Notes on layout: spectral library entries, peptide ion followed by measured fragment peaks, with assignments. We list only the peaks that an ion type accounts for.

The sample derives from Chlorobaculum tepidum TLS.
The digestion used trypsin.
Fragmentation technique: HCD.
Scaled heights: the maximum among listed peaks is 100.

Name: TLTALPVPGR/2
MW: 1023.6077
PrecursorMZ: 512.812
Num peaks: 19
187.144 36 a2
197.128 4 b2-H2O
211.143 3 int. LP
215.139 22 b2
263.160 5 y5²⁺
268.165 7 int. LTA-H2O
286.176 6 int. LTA
298.176 10 b3-H2O
312.167 11 y3-NH3
316.187 5 b3
329.193 17 y3
351.203 3 int. PVPG
369.213 20 b4-H2O
387.223 6 b4
482.297 4 b5-H2O
525.314 100 y5
638.399 13 y6
709.435 13 y7
810.483 41 y8
Confidence: 99%

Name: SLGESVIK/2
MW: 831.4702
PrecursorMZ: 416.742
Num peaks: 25
185.165 2 int. VI-CO
187.072 11 int. GE
187.108 4 int. SV
201.124 17 b2
213.160 1 int. VI
242.187 4 y2-H2O
256.093 20 int. GES-H2O
258.145 2 b3
260.197 33 y2
274.104 24 int. GES
282.182 2 int. SVI-H2O
298.140 2 int. ESV-H2O
300.156 2 int. LGE
300.192 2 int. SVI
316.151 1 int. ESV
359.266 5 y3
369.178 2 b4-H2O
373.172 21 int. GESV
387.188 2 b4
446.298 16 y4
557.330 1 y5-H2O
575.341 4 y5
614.351 3 y6-H2O
632.362 100 y6
745.446 4 y7
Confidence: 99%

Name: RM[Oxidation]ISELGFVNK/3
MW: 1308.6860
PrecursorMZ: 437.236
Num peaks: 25
199.071 18 int. SE-H2O
201.123 21 int. IS
205.097 18 int. GF
214.118 12 int. VN
217.082 7 int. SE
240.145 9 b2-CH4SO
243.628 14 b4-H2O²⁺
244.129 18 y2-NH3
252.633 12 b4²⁺
261.156 67 y2
304.144 20 b2
304.165 11 int. GFV
360.225 32 y3
389.233 17 a3
417.228 22 b3
486.250 20 b4-H2O
504.260 16 b4
507.292 14 y4
564.315 62 y5
569.305 65 b5-CH4SO
605.309 18 a5
633.303 100 b5
677.397 13 y6
739.405 6 b7-CH4SO
803.407 10 b7
Confidence: 99%

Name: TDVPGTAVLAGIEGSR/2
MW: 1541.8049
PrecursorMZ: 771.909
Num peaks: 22
185.128 9 int. LA
189.087 16 a2
197.129 6 int. VP
217.082 57 b2
238.118 16 int. PGT-H2O
242.150 8 int. LAG
254.150 7 int. VPG
256.129 25 int. PGT
316.151 8 b3
319.173 21 y3
327.166 44 int. PGTA
426.235 22 int. PGTAV
448.216 18 y4
614.338 21 y13²⁺
618.321 60 y6
689.357 65 y7
802.442 100 y8
901.510 55 y9
972.549 36 y10
1073.593 14 y11
1130.617 40 y12
1227.669 81 y13
Confidence: 99%